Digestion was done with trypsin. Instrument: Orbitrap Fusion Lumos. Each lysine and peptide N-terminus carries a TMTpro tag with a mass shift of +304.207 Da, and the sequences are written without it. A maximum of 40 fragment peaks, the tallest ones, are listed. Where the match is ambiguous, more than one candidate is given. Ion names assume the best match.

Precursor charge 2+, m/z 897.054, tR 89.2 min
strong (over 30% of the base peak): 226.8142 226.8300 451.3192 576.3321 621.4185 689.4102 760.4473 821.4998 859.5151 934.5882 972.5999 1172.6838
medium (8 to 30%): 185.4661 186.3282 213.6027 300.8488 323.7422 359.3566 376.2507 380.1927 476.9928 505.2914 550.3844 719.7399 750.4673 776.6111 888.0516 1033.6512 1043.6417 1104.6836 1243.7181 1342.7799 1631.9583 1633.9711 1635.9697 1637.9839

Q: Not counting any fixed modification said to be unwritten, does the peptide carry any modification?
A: No, none.

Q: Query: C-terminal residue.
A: Lysine (K)

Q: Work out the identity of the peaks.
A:
y1 +K 451.32
y2 +V 550.38
y3 +A 621.42
y4 +E 750.47
y5 +A 821.50
y6 +I 934.59
y7 +V 1033.65
y8 +A 1104.68
b1 +A 376.25
b2 +E 505.29
b3 +A 576.33
b4 +L 689.41
b5 +A 760.45
b6 +V 859.52
b7 +I 972.60
b8 +A 1043.64
b9 +E 1172.68
b10 +A 1243.72
b11 +V 1342.78
precursor-H2O^2 888.05

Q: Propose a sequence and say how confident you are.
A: {"AEALAVIAEAVK": "high"}

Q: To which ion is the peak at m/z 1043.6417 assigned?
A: m/z 1043.6417 represents b8, namely the first 8 residues (AEALAVIA), charge 1+.